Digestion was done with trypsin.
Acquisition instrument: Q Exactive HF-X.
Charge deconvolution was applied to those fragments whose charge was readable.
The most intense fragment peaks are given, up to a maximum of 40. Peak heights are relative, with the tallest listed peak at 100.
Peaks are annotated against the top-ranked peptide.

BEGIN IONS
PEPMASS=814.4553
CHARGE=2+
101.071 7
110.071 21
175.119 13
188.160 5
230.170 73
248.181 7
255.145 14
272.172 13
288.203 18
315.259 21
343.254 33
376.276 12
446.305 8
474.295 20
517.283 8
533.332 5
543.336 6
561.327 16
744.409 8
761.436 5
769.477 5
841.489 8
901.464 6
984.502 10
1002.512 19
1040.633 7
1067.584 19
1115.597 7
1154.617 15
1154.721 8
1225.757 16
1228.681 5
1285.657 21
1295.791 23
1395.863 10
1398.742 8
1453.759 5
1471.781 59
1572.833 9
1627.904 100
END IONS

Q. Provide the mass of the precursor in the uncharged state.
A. Neutral mass = 2 × (m/z − 1.00728) = 1626.896 Da.

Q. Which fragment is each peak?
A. 175.12 -> y1 +R; 272.17 -> y2 +P; 841.49 -> y7; 1067.58 -> y9 +PE; 1154.62 -> y10 +S; 1285.66 -> y11 +M; 343.25 -> b1 +[+229.1629]-L; 474.30 -> b2 +M; 561.33 -> b3 +S; 901.46 -> b6 +PEN; 1002.51 -> b7 +T; 1115.60 -> b8 +L; 1228.68 -> b9 +L; 255.15 -> y2-NH3; 984.50 -> b7-H2O; 315.26 -> a1; 446.31 -> a2; 533.33 -> a3; 1627.90 -> precursor; 101.07 -> Q immonium; 230.17 -> whole tag

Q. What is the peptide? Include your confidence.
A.
* [+229.1629]-LMSPENTLLQPR (high, 99%)

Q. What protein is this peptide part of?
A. DEP domain-containing mTOR-interacting protein (DEPTOR, Q8TB45), residues 143 to 154.

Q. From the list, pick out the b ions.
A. b1, b2, b3, b6, b7, b8 and b9.

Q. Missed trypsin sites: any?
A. There are none.

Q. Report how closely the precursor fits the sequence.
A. We calculate m/z 814.4556, so the error is -0.3 ppm.